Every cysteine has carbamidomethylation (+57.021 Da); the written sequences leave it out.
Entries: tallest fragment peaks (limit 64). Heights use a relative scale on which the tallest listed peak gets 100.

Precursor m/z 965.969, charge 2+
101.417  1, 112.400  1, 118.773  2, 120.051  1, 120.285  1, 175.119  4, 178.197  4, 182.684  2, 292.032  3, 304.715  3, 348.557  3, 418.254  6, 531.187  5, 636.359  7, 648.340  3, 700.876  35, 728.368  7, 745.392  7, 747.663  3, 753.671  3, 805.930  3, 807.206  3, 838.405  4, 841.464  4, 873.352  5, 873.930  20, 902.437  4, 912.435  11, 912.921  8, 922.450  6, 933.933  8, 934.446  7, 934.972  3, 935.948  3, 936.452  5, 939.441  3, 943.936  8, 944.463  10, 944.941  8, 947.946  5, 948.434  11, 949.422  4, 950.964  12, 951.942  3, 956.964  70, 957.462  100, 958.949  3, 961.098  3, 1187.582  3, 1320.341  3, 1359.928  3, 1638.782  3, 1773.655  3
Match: SPACDENVTVIPTERSR (confidence 0.99)
Mods: only the fixed ones | Theoretical neutral mass: 1929.9214 Da | Bonds covered: 9 of 16 | Neutral mass: 1929.923 Da
Annotation:
175.119 → y1
418.254 → y3
648.340 → y5
745.392 → y6
636.359 → y11²⁺
700.876 → y12²⁺
838.405 → y14²⁺
873.930 → y15²⁺
922.450 → y16²⁺
531.187 → b5
728.368 → y6-NH3
956.964 → precursor-H2O²⁺
957.462 → precursor-NH3²⁺

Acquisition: Sample conditions: run type: standard. Fragmentation: HCD. These are synthetic peptides, not a digest.